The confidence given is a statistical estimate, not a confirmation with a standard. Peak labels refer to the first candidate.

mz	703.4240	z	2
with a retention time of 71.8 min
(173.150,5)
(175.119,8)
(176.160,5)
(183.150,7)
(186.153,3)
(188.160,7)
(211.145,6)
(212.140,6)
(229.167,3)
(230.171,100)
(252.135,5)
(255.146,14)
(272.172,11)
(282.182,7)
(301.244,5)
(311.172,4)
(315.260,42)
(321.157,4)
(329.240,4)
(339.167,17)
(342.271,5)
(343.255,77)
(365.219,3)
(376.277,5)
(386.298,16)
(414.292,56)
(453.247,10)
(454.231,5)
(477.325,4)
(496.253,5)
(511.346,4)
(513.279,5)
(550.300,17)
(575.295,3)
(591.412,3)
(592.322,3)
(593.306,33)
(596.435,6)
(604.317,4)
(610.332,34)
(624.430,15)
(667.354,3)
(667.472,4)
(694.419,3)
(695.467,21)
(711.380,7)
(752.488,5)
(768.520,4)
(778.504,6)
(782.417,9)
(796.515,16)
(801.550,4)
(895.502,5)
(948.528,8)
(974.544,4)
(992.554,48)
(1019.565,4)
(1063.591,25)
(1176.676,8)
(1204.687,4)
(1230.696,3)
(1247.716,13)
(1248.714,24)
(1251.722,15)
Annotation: 175.119 (y(1) +R) | 272.172 (y(2) +P) | 513.279 (y(5) +PGS) | 610.332 (y(6) +P) | 711.380 (y(7) +T) | 782.417 (y(8) +A) | 895.502 (y(9) +L) | 992.554 (y(10) +P) | 1063.591 (y(11) +A) | 343.255 (b(1) +[TMT6plex]-L) | 414.292 (b(2) +A) | 511.346 (b(3) +P) | 624.430 (b(4) +L) | 695.467 (b(5) +A) | 796.515 (b(6) +T) | 255.146 (y(2)-NH3) | 496.253 (y(5)-NH3) | 592.322 (y(6)-H2O) | 593.306 (y(6)-NH3) | 974.544 (y(10)-H2O) | 778.504 (b(6)-H2O) | 315.260 (a(1)) | 386.298 (a(2)) | 596.435 (a(4)) | 667.472 (a(5)) | 768.520 (a(6)) | 694.419 (prec-H2O²⁺) | 183.150 (PL-CO internal) | 211.145 (PL internal) | 252.135 (PPG internal) | 282.182 (APL internal) | 339.167 (PPGS internal) | 230.171 (intact tag)
Best hit: [TMT6plex]-LAPLATPPGSPR
Reliability: 99%
Mods: a TMT 6/10/11-plex tag on the N-terminus
Theoretical neutral mass: 1404.8292 Da
Bond coverage: 9 of 11
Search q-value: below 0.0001
Protein match: Voltage-gated potassium channel KCNC3 (Kcnc3, Q63959)
Organism: Mus musculus

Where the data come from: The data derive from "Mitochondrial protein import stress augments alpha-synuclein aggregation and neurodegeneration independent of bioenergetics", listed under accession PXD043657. In terms of species, the sample is from Mus musculus. Experimental condition: material: spinal cord, Triton X-100 insoluble fraction; extract: 0.5% Triton X-100 insoluble fraction. Digestion: trypsin. The instrument used was Orbitrap Fusion Lumos.